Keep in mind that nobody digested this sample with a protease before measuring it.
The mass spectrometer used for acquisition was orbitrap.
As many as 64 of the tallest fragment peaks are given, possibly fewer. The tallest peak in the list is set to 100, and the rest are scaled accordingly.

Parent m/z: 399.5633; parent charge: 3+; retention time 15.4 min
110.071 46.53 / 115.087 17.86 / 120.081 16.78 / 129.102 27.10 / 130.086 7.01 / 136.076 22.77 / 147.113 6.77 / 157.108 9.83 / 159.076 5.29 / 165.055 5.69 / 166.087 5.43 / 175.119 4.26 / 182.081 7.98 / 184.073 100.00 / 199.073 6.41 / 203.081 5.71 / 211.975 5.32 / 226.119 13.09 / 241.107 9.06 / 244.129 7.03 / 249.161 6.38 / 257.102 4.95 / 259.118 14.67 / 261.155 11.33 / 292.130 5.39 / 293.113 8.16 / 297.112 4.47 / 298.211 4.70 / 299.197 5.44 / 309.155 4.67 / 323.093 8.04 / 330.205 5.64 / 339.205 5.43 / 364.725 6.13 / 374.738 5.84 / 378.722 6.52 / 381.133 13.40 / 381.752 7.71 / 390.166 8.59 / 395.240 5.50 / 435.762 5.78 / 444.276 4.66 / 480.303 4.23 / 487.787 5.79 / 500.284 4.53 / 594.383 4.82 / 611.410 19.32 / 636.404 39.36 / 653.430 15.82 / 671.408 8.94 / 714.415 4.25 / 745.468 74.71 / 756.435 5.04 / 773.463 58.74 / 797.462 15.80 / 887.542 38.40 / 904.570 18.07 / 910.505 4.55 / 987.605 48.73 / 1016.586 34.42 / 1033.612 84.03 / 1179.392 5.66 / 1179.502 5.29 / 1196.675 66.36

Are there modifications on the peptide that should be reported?
No.

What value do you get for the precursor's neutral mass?
Mass (neutral) 1195.668 Da, computed as (m/z − 1.00728) × 3.

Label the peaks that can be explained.
mz,ion
182.081,y1
157.108,b2++
653.430,b5
887.542,b7
444.276,b7++
292.130,y2-H2O
293.113,y2-NH3
390.166,y3-NH3
480.303,b4-NH3
636.404,b5-NH3
773.463,b6-NH3
435.762,b7-NH3++
1196.675,parent
110.071,H immonium
136.076,Y immonium

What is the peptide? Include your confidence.
RRAIRHPQY
Confidence in the match: secure, 99%
Also possible: -